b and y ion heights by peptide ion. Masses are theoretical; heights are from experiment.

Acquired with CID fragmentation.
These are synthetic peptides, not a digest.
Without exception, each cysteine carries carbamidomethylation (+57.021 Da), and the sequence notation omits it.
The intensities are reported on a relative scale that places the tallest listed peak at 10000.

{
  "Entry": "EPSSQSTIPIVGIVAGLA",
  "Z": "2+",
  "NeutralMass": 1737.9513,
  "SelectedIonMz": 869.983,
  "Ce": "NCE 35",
  "MZ": [331.198, 430.266, 529.225, 543.350, 600.372, 616.257, 699.440, 717.305, 812.524, 830.389, 909.577, 1022.661, 1040.526, 1139.594, 1210.741, 1309.700, 1408.768, 1479.805, 1536.827],
  "y": [182, 546, 364, 546, 1637, 182, 1637, 546, 3819, 6909, 10000, 546, 909, 909, 364, 546, 909, 364, 182],
  "annotation": ["y4", "y5", "b5", "y6", "y7", "b6", "y8", "b7", "y9", "b8", "y10", "y11", "b10", "b11", "y13", "b13", "b14", "b15", "b16"]
}

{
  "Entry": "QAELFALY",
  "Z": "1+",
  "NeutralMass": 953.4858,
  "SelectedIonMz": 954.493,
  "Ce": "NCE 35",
  "MZ": [329.146, 442.230, 513.271, 589.298, 626.355, 660.335, 755.397, 773.419],
  "y": [200, 400, 300, 1100, 1200, 3201, 2400, 10000],
  "annotation": ["b3", "b4", "y4", "b5", "y5", "b6", "y6", "b7"]
}

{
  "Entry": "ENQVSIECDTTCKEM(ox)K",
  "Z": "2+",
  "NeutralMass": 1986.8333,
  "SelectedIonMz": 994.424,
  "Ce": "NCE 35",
  "MZ": [372.151, 423.191, 471.220, 558.252, 671.336, 711.316, 715.802, 759.318, 783.332, 800.378, 808.852, 812.364, 872.881, 913.412, 929.903, 1028.439, 1075.436, 1188.469, 1317.512, 1430.596, 1517.628, 1616.696, 1694.700],
  "y": [769, 385, 385, 385, 769, 1154, 385, 2307, 769, 1154, 1154, 769, 769, 3845, 10000, 1154, 769, 3462, 5000, 1538, 4231, 385, 1154],
  "annotation": ["b3", "y3", "b4", "b5", "b6", "y5", "y11++", "y12++", "b13++", "b7", "y13++", "y6", "y14++", "y7", "y15++", "y8", "b9", "y9", "y10", "y11", "y12", "y13", "b14"]
}

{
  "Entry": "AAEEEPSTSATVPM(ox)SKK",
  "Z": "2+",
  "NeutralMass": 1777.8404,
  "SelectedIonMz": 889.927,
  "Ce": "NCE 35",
  "MZ": [362.240, 401.167, 530.209, 606.328, 625.326, 689.848, 705.396, 714.294, 754.369, 806.444, 815.342, 818.890, 854.409, 877.481, 902.374, 964.513, 973.411, 1065.561, 1074.459, 1152.593, 1173.527, 1249.646, 1378.688],
  "y": [345, 345, 1035, 9653, 2241, 1035, 862, 172, 1207, 1035, 690, 1035, 172, 862, 345, 1379, 517, 517, 517, 345, 2413, 10000, 862],
  "annotation": ["y3", "b4", "b5", "y5", "y12++", "y13++", "y6", "b7", "y14++", "y7", "b8", "y15++", "y16++", "y8", "b9", "y9", "b10", "y10", "b11", "y11", "b12", "y12", "y13"]
}